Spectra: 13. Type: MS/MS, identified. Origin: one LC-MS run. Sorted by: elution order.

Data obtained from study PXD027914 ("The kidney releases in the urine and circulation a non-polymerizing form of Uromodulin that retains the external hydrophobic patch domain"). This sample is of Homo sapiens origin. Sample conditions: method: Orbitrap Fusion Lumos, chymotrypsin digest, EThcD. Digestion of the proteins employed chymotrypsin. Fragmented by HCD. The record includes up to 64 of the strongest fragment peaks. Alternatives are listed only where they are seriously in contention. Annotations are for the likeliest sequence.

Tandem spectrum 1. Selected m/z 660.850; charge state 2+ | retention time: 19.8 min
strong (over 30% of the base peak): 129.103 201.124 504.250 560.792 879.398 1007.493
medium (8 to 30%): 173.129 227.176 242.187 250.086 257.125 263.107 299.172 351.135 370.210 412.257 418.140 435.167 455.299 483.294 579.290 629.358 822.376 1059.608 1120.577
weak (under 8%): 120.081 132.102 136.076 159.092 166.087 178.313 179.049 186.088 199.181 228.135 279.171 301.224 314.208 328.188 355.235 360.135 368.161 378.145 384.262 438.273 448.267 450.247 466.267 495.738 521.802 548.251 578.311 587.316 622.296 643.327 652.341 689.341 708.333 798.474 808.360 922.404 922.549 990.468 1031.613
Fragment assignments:
m/z 166.087: y1
m/z 450.247: y3
m/z 579.290: y4
m/z 708.333: y5
m/z 822.376: y6
m/z 879.398: y7
m/z 1007.493: y8
m/z 504.250: y8²⁺
m/z 1120.577: y9
m/z 560.792: y9²⁺
m/z 201.124: b2
m/z 314.208: b3
m/z 578.311: b10²⁺
m/z 990.468: y8-NH3
m/z 495.738: y8-NH3²⁺
m/z 173.129: a2
m/z 652.341: parent-NH3²⁺
m/z 199.181: internal II-CO
m/z 227.176: internal II
m/z 242.187: internal IK
m/z 120.081: imm. F
Leading candidate: SIIKGNEERQF [0.99]
Formula: C57H93N17O19
Intensity explained: 53%

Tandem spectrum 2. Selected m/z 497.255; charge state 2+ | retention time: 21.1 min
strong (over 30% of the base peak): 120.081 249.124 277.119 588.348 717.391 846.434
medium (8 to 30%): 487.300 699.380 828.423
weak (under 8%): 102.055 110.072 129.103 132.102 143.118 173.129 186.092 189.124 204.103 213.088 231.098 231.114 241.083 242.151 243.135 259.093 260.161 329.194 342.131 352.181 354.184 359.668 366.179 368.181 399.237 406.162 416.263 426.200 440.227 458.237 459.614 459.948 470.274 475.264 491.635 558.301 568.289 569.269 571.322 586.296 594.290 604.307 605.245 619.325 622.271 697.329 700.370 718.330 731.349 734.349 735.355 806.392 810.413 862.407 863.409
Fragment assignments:
m/z 132.102: y1
m/z 260.161: y2
m/z 416.263: y3
m/z 487.300: y4
m/z 588.348: y5
m/z 717.391: y6
m/z 846.434: y7
m/z 277.119: b2
m/z 406.162: b3
m/z 734.349: b6
m/z 862.407: b7
m/z 242.151: y2-H2O
m/z 243.135: y2-NH3
m/z 399.237: y3-NH3
m/z 470.274: y4-NH3
m/z 571.322: y5-NH3
m/z 699.380: y6-H2O
m/z 700.370: y6-NH3
m/z 828.423: y7-H2O
m/z 249.124: a2
m/z 213.088: internal ET-H2O
m/z 231.098: internal ET
m/z 241.083: internal EE-H2O
m/z 259.093: internal EE
m/z 329.194: internal TAR
m/z 458.237: internal ETAR
m/z 102.055: imm. E
m/z 120.081: imm. F
m/z 863.409: b7 iso1
Leading candidate: FEETARQL [0.99]
Formula: C43H68N12O15
Intensity explained: 84%

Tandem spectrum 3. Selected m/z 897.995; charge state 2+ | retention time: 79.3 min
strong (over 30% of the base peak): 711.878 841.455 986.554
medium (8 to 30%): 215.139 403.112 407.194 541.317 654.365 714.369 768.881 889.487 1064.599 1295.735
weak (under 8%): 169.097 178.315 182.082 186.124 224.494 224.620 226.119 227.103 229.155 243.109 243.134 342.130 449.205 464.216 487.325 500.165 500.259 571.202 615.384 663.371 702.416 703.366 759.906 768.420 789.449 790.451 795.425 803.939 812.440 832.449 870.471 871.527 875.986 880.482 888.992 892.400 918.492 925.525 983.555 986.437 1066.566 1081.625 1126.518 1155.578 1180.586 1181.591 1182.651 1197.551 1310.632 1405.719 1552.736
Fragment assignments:
m/z 714.369: y7
m/z 870.471: y8
m/z 983.555: y9
m/z 1182.651: y11
m/z 1295.735: y12
m/z 243.109: b3
m/z 500.259: b5
m/z 812.440: b8
m/z 925.525: b9
m/z 1081.625: b10
m/z 541.317: b10²⁺
m/z 654.365: b12²⁺
m/z 711.878: b13²⁺
m/z 768.420: b14²⁺
m/z 803.939: b15²⁺
m/z 832.449: b16²⁺
m/z 1064.599: b10-NH3
m/z 1405.719: b13-NH3
m/z 703.366: b13-NH3²⁺
m/z 759.906: b14-NH3²⁺
m/z 888.992: parent-H2O²⁺
m/z 889.487: parent-NH3²⁺
m/z 227.103: internal PE
m/z 342.130: internal PED
Leading candidate: AGNTRIAQLRPEDLAGL [0.99]
Formula: C76H131N25O25
Intensity explained: 47%

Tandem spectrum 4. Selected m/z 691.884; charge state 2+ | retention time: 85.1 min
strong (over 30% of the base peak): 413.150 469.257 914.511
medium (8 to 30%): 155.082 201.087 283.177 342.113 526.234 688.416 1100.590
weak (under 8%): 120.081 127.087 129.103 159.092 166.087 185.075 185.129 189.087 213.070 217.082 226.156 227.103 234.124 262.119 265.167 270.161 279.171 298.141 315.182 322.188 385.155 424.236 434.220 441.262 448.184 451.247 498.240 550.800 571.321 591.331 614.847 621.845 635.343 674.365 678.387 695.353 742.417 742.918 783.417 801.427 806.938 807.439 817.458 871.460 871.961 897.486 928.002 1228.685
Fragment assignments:
m/z 688.416: y6
m/z 817.458: y7
m/z 914.511: y8
m/z 1100.590: y9
m/z 550.800: y9²⁺
m/z 1228.685: y10
m/z 614.847: y10²⁺
m/z 155.082: b2
m/z 283.177: b3
m/z 469.257: b4
m/z 695.353: b6
m/z 897.486: y8-NH3
m/z 265.167: b3-H2O
m/z 451.247: b4-H2O
m/z 127.087: a2
m/z 441.262: a4
m/z 226.156: internal PK
m/z 227.103: internal PE
m/z 315.182: internal KW
m/z 120.081: imm. F
m/z 159.092: imm. W
Leading candidate: GPKWPEPVFGRL [0.90]
Formula: C67H99N17O15
Intensity explained: 59%

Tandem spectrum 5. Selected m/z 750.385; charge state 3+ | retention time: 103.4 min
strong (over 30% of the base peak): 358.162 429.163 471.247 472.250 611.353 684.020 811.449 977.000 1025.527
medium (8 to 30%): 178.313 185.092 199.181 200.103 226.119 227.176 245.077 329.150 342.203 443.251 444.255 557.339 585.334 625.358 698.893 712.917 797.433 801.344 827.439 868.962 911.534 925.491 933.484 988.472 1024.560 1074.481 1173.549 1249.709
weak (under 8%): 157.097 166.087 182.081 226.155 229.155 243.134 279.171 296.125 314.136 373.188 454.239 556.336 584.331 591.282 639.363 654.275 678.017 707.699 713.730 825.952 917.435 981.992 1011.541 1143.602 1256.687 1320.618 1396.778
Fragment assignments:
m/z 611.353: y5
m/z 797.433: y6
m/z 925.491: y7
m/z 1024.560: y8
m/z 1249.709: y10
m/z 625.358: y10²⁺
m/z 1396.778: y11
m/z 698.893: y11²⁺
m/z 811.449: y13²⁺
m/z 868.962: y14²⁺
m/z 933.484: y15²⁺
m/z 977.000: y16²⁺
m/z 1025.527: y17²⁺
m/z 684.020: y17³⁺
m/z 707.699: y18³⁺
m/z 200.103: b3
m/z 243.134: y2-H2O
m/z 226.119: internal GAP
m/z 296.125: internal PSE-H2O
m/z 314.136: internal PSE
m/z 373.188: internal PQF
m/z 429.163: internal PSED
m/z 639.363: internal PKVQW
m/z 654.275: internal PSEDPQ
Leading candidate: AGAPSEDPQFPKVQWPPREL [0.99]
Formula: C103H153N27O30
Intensity explained: 54%

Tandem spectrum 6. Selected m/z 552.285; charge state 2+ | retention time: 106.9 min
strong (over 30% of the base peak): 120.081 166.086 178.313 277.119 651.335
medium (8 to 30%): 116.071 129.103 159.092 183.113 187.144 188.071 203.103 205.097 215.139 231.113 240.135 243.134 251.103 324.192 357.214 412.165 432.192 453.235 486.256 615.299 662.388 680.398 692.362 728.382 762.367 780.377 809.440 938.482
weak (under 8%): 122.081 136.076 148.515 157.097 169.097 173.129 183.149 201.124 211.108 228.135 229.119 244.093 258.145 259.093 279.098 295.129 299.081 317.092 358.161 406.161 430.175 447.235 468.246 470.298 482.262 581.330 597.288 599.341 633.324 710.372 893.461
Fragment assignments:
m/z 166.086: y1
m/z 295.129: y2
m/z 651.335: y5
m/z 780.377: y6
m/z 893.461: y7
m/z 447.235: y7²⁺
m/z 211.108: b2
m/z 324.192: b3
m/z 453.235: b4
m/z 581.330: b5
m/z 680.398: b6
m/z 809.440: b7
m/z 938.482: b8
m/z 277.119: y2-H2O
m/z 406.161: y3-H2O
m/z 633.324: y5-H2O
m/z 762.367: y6-H2O
m/z 662.388: b6-H2O
m/z 183.113: a2
m/z 201.124: internal VE-CO
m/z 215.139: internal LE-CO
m/z 229.119: internal VE
m/z 240.135: internal EK-H2O
m/z 243.134: internal LE
m/z 258.145: internal EK
m/z 259.093: internal EE
m/z 357.214: internal EKV
m/z 358.161: internal VEE
m/z 470.298: internal VLEK
m/z 486.256: internal EKVE
m/z 120.081: imm. F
Leading candidate: (-17.03)-QVLEKVEEF [0.99]
Formula: C51H78N10O17
Intensity explained: 64%

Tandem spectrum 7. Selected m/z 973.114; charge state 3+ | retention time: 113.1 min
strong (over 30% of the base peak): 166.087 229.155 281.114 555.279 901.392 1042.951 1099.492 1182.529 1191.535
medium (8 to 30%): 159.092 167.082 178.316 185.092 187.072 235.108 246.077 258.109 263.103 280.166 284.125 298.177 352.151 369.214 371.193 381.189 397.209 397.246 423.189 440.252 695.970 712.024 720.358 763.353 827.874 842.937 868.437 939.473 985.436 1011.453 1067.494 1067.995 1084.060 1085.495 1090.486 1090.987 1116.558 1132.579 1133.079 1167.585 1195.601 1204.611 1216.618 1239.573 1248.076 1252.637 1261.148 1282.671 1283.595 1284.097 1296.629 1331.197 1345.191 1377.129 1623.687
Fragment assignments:
m/z 166.087: y1
m/z 281.114: y2
m/z 352.151: y3
m/z 423.189: y4
m/z 720.358: y7
m/z 1116.558: y11
m/z 868.437: b7
m/z 939.473: b8
m/z 1167.585: b10
m/z 1296.629: b11
m/z 763.353: b13²⁺
m/z 827.874: b14²⁺
m/z 901.392: b15²⁺
m/z 985.436: b17²⁺
m/z 1042.951: b18²⁺
m/z 1099.492: b19²⁺
m/z 1191.535: b21²⁺
m/z 1248.076: b22²⁺
m/z 1283.595: b23²⁺
m/z 263.103: y2-H2O
m/z 440.252: b4-H2O
m/z 1090.486: b19-H2O²⁺
m/z 1090.987: b19-NH3²⁺
m/z 1182.529: b21-H2O²⁺
m/z 1239.573: b22-NH3²⁺
m/z 167.082: internal PS-H2O
m/z 185.092: internal PS
m/z 187.072: internal AD
m/z 258.109: internal AAD
m/z 280.166: internal LPS-H2O
m/z 284.125: internal PAD
m/z 298.177: internal LPS
m/z 369.214: internal PSLA
m/z 371.193: internal LAAD
m/z 397.209: internal PADL
m/z 555.279: internal PSLAAD
m/z 1284.097: b23²⁺ iso1
Leading candidate: LEKSHC(+57.02)IAEVENDEM(+15.99)PADLPSLAADF [0.99]
Formula: C124H193N31O46S2
Intensity explained: 67%

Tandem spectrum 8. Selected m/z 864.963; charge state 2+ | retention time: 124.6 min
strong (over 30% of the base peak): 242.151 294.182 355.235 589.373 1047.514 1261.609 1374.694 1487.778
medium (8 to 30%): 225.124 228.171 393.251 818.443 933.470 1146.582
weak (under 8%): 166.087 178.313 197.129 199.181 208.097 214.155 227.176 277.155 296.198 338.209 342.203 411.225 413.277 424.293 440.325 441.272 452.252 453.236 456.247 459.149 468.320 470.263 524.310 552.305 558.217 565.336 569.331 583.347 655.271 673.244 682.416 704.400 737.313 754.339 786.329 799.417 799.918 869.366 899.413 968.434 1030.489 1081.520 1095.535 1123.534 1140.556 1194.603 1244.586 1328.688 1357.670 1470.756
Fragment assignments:
m/z 166.087: y1
m/z 294.182: y2
m/z 393.251: y3
m/z 589.373: y5
m/z 704.400: y6
m/z 818.443: y7
m/z 933.470: y8
m/z 1047.514: y9
m/z 1146.582: y10
m/z 1261.609: y11
m/z 1374.694: y12
m/z 1487.778: y13
m/z 242.151: b2
m/z 355.235: b3
m/z 468.320: b4
m/z 583.347: b5
m/z 682.416: b6
m/z 1140.556: b10
m/z 277.155: y2-NH3
m/z 1030.489: y9-NH3
m/z 1244.586: y11-NH3
m/z 1357.670: y12-NH3
m/z 1470.756: y13-NH3
m/z 799.417: y14-H2O²⁺
m/z 225.124: b2-NH3
m/z 338.209: b3-NH3
m/z 565.336: b5-H2O
m/z 1123.534: b10-NH3
m/z 214.155: a2
m/z 440.325: a4
m/z 197.129: internal PV
m/z 199.181: internal LL-CO
m/z 227.176: internal LL
m/z 228.171: internal VK
m/z 296.198: internal PVV
m/z 342.203: internal LLD
m/z 411.225: internal DPVV
m/z 424.293: internal PVVK
m/z 441.272: internal LLDV
m/z 459.149: internal NDND
m/z 470.263: internal QLLD
m/z 799.918: y14-H2O²⁺ iso1
Leading candidate: IQLLDVNDNDPVVKF [0.99]
Formula: C78H125N19O25
Intensity explained: 89%

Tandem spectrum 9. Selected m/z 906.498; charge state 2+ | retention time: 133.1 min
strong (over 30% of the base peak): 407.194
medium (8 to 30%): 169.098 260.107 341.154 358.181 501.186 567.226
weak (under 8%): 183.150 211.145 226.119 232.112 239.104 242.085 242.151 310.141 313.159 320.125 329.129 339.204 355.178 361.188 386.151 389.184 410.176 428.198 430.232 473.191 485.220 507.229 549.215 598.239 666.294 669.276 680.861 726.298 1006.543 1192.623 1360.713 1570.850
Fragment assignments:
m/z 310.141: y2
m/z 1006.543: y8
m/z 1192.623: y9
m/z 1360.713: y11
m/z 680.861: y11²⁺
m/z 1570.850: y13
m/z 242.151: b2
m/z 339.204: b3
Leading candidate: LQPLPAWPIKVVC(+57.02)QY [0.90]
Formula: C87H134N20O20S
Intensity explained: 8%

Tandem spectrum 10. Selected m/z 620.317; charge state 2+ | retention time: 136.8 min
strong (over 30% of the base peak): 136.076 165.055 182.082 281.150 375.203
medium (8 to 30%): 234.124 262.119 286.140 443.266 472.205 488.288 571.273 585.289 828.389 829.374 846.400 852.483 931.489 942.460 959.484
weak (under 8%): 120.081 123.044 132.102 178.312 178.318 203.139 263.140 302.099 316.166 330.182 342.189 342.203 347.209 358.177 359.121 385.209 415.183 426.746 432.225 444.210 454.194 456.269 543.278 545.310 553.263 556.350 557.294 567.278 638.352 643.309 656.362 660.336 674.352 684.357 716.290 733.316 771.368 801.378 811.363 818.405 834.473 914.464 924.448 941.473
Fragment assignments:
m/z 182.082: y1
m/z 281.150: y2
m/z 262.119: b2
m/z 375.203: b3
m/z 488.288: b4
m/z 545.310: b5
m/z 674.352: b6
m/z 846.400: b8
m/z 959.484: b9
m/z 263.140: y2-H2O
m/z 358.177: b3-NH3
m/z 771.368: b7-H2O
m/z 828.389: b8-H2O
m/z 829.374: b8-NH3
m/z 941.473: b9-H2O
m/z 942.460: b9-NH3
m/z 234.124: a2
m/z 347.209: a3
m/z 818.405: a8
m/z 931.489: a9
m/z 286.140: internal DGL
m/z 302.099: internal GED
m/z 359.121: internal GEDG
m/z 385.209: internal DGLV
m/z 415.183: internal IGED
m/z 120.081: imm. F
m/z 136.076: imm. Y
Leading candidate: NFLIGEDGLVY [0.99]
Formula: C58H86N12O18
Intensity explained: 67%

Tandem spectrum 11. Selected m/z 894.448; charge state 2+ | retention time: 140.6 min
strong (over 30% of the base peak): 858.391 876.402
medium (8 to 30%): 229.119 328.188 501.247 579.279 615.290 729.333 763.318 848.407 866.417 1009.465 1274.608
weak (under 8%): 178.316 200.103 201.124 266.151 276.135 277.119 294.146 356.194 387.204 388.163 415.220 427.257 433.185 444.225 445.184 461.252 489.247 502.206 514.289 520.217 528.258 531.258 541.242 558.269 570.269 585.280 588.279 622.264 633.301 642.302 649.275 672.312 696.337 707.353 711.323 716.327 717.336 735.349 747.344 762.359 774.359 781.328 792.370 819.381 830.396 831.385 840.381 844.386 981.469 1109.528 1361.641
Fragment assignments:
m/z 294.146: y2
m/z 696.337: y6
m/z 1009.465: y9
m/z 1274.608: y12
m/z 1361.641: y13
m/z 229.119: b2
m/z 328.188: b3
m/z 427.257: b4
m/z 514.289: b5
m/z 276.135: y2-H2O
m/z 277.119: y2-NH3
m/z 201.124: a2
Leading candidate: DLVVSPPAPTDPSFAQF [0.90]
Formula: C83H122N18O26
Intensity explained: 18%

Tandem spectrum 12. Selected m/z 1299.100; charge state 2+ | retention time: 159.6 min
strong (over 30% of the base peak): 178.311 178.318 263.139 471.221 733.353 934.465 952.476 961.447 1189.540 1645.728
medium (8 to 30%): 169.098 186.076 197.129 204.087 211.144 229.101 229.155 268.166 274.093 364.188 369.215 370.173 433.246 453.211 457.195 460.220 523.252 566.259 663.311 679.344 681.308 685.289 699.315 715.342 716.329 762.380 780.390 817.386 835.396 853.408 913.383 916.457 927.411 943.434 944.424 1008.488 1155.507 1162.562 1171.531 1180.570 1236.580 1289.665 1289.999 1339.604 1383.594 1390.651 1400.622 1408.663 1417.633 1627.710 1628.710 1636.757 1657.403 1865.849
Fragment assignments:
m/z 263.139: y2
m/z 364.188: y3
m/z 733.353: y7
m/z 961.447: y9
m/z 1189.540: y11
m/z 1417.633: y13
m/z 1645.728: y15
m/z 369.215: b4
m/z 853.408: b10
m/z 952.476: b11
m/z 1180.570: b13
m/z 1408.663: b15
m/z 1636.757: b17
m/z 460.220: y4-H2O
m/z 715.342: y7-H2O
m/z 716.329: y7-NH3
m/z 943.434: y9-H2O
m/z 944.424: y9-NH3
m/z 1171.531: y11-H2O
m/z 1627.710: y15-H2O
m/z 1628.710: y15-NH3
m/z 835.396: b10-H2O
m/z 934.465: b11-H2O
m/z 1162.562: b13-H2O
m/z 1390.651: b15-H2O
m/z 169.098: internal AP
m/z 197.129: internal PV
m/z 229.101: internal PM
m/z 268.166: internal APV
m/z 370.173: internal PSAN
m/z 457.195: internal PMPM
m/z 471.221: internal PSANT
m/z 523.252: internal PVGGPD
m/z 685.289: internal PMPMPM
Leading candidate: TAPVGGPDGTVPMPMPMPMPSANTPF [0.90]
Formula: C114H177N27O34S4
Intensity explained: 63%

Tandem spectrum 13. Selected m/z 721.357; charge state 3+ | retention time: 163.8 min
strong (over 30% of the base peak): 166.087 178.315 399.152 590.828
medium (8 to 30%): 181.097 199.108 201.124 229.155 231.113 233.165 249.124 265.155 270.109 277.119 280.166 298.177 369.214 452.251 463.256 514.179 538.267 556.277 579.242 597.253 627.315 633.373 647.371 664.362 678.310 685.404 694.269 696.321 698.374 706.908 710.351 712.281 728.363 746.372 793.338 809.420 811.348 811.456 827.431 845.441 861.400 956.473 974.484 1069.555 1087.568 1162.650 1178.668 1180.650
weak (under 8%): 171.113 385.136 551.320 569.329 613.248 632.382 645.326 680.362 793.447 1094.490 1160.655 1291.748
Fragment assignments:
m/z 166.087: y1
m/z 265.155: y2
m/z 463.256: y4
m/z 861.400: y8
m/z 277.119: b2
m/z 645.326: b6
m/z 746.372: b7
m/z 845.441: b8
m/z 974.484: b9
m/z 1087.568: b10
m/z 556.277: b5-H2O
m/z 627.315: b6-H2O
m/z 728.363: b7-H2O
m/z 827.431: b8-H2O
m/z 956.473: b9-H2O
m/z 1069.555: b10-H2O
m/z 249.124: a2
m/z 270.109: internal DPG
m/z 280.166: internal PTV-H2O
m/z 298.177: internal PTV
m/z 369.214: internal PTVA
m/z 385.136: internal DPGD
m/z 399.152: internal PGDE
m/z 569.329: internal PTVATV
m/z 597.253: internal PGDEPT
Leading candidate: EFPTVATVEIVDPGDEPTVF [0.98]
Formula: C99H148N20O34
Intensity explained: 42%